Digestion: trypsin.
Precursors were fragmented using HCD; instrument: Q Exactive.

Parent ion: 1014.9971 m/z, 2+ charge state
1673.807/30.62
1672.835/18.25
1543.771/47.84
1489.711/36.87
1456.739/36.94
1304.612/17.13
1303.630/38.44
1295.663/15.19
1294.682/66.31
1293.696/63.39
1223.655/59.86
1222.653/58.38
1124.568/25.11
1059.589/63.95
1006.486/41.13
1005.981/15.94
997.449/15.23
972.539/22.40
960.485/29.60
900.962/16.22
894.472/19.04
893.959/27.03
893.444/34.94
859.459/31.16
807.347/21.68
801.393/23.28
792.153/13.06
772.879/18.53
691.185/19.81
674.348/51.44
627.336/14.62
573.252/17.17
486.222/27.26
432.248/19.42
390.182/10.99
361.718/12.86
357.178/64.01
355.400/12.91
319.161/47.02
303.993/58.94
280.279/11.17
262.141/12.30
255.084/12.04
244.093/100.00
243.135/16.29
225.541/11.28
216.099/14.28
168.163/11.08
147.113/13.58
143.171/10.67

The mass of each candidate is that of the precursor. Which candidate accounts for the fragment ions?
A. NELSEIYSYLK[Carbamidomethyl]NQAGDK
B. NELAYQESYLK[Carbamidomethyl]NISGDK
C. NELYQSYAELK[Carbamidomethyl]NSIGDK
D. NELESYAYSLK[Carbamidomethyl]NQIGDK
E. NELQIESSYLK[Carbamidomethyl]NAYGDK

Choice D, NELESYAYSLK[Carbamidomethyl]NQIGDK.

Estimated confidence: 0.90
Labelled peaks: 244.093 b2, 357.178 b3, 1059.589 y9, 1293.696 y11, 1223.655 y10 M+1, 1222.653 y10, 674.348 y6, 1543.771 y13, 319.161 y3, 1006.486 parent-NH3^2, 1456.739 y12, 893.444 y15^2, 859.459 y7, 486.222 b4, 972.539 y8, 807.347 b7, 432.248 y4, 1672.835 y14, 573.252 b5, 243.135 int(EL), 1005.981 parent-H2O^2, 216.099 a2, 147.113 y1, 262.141 y2